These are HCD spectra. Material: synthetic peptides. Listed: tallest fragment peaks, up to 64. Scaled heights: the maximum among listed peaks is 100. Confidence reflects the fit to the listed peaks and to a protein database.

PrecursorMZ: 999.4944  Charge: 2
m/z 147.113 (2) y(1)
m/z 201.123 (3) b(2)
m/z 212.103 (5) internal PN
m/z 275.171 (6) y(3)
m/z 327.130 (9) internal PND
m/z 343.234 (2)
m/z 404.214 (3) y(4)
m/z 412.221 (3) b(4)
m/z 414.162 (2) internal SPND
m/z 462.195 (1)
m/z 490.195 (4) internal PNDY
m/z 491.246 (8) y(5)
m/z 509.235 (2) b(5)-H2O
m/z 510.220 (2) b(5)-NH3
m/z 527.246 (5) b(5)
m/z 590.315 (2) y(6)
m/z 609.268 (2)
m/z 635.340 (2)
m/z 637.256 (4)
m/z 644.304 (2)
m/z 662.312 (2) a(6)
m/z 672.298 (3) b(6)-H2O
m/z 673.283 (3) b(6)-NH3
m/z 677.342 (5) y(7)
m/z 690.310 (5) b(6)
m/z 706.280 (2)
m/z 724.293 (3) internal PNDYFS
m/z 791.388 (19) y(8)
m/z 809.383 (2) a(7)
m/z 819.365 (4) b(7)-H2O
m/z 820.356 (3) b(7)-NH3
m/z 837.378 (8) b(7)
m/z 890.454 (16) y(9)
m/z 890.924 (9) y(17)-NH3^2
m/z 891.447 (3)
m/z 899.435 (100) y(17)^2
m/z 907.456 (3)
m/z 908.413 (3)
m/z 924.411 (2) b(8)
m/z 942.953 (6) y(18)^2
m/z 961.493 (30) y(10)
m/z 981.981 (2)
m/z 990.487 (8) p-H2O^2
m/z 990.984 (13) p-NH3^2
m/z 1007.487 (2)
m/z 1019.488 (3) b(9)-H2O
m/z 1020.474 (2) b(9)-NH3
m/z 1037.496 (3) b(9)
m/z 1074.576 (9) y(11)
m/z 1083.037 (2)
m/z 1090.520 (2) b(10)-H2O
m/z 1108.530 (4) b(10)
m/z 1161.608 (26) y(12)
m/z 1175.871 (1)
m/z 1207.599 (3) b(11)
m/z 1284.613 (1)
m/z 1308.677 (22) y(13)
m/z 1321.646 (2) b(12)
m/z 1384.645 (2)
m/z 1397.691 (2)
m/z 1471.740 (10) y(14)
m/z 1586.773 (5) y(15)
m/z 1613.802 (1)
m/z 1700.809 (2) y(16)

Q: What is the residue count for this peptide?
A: A total of 19 residues.

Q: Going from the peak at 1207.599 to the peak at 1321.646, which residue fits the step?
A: Taking the difference yields 114.047, in agreement with asparagine (N), residue mass 114.043.

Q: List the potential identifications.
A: LSPNDYFSLAVNSVSEGAK (prob. 99%)

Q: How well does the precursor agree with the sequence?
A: The error is 0.0 ppm, given a calculated m/z of 999.4944.

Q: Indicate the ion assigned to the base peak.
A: Identity of m/z 899.435: y(17)^2 - the last 17 residues (PNDYFSLAVNSVSEGAK), charge 2+.